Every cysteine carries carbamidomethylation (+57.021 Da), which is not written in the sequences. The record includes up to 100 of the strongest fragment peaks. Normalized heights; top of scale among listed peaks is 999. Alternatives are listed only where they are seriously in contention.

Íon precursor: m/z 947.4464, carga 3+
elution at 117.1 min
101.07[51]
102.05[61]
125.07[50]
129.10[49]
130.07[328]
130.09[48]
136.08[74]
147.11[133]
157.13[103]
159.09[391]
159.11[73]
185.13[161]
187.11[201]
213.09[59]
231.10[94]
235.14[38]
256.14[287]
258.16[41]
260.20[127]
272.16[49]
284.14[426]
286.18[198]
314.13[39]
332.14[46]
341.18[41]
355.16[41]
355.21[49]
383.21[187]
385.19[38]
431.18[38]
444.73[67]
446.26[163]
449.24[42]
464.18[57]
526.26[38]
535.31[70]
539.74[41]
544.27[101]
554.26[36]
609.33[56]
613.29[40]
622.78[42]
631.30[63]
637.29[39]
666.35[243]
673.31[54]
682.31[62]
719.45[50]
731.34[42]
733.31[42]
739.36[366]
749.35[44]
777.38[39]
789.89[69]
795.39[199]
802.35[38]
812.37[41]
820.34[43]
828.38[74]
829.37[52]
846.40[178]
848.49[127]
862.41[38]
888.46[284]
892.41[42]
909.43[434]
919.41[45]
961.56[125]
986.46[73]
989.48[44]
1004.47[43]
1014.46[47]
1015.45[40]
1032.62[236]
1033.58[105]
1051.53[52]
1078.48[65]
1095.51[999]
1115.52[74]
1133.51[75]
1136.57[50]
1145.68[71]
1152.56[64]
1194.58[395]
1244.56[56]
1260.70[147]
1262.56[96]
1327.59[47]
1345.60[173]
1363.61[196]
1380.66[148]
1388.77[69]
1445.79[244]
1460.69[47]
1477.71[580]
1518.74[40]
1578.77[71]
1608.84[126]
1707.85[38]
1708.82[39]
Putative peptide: IASSGQSSQWTETPWVWNEGYGELK
Confidence: 99%
Other contenders: none in contention
Modifications: none | Molecular formula: C128H182N32O42 | Monoisotopic mass: 2839.3089 Da | Share of listed intensity explained: 67% | Backbone bonds with an ion: 18 of 24 | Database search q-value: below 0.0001 | Neutral mass: 2839.317 Da | Order taken from the database: I1-A2, S4-Q6, S8-Q9, W10-T11, G22-E23
Fragment annotation:
- imm Q, 101.07
- imm E, 102.05
- y1-H2O, 129.10
- y1-NH3, 130.09
- imm Y, 136.08
- y1, 147.11
- a2, 157.13
- imm W, 159.09
- b2, 185.13
- TE-H2O internal, 213.09
- TE internal, 231.10
- PW-CO internal, 256.14
- y2, 260.20
- b3, 272.16
- PW internal, 284.14
- TET-H2O internal, 314.13
- TET internal, 332.14
- b4-H2O, 341.18
- PWV internal, 383.21
- TPW internal, 385.19
- y4, 446.26
- NEGY internal, 464.18
- b6-H2O, 526.26
- y9-NH3++, 539.74
- b6, 544.27
- y5, 609.33
- b7-H2O, 613.29
- b7, 631.30
- y6, 666.35
- y11-NH3++, 682.31
- y12++, 739.36
- y7-H2O, 777.38
- y13++, 789.89
- y7, 795.39
- PWVWNE internal, 812.37
- b9-H2O, 828.38
- b9-NH3, 829.37
- b9, 846.40
- y8-NH3, 892.41
- y8, 909.43
- b10-H2O, 1014.46
- b10-NH3, 1015.45
- y9-NH3, 1078.48
- y9, 1095.51
- b11-H2O, 1115.52
- b11, 1133.51
- y10, 1194.58
- b12-H2O, 1244.56
- b12, 1262.56
- b13-H2O, 1345.60
- b13, 1363.61
- y11, 1380.66
- y12, 1477.71
- y13, 1578.77
Probable co-eluting peptide: SVVYGQDIAIEALSTSIK/2 at m/z 947.51, with b2 187.11, b3 286.18, b4 449.24, y5 535.31, b7 749.35, y9 961.56, y11 1145.68, y12 1260.70, y13 1388.77, y14 1445.79, y15 1608.84

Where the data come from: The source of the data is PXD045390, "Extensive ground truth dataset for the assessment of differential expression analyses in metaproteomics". The protease used was trypsin. Fragmentation was carried out by HCD, with Orbitrap Exploris 480 as the instrument.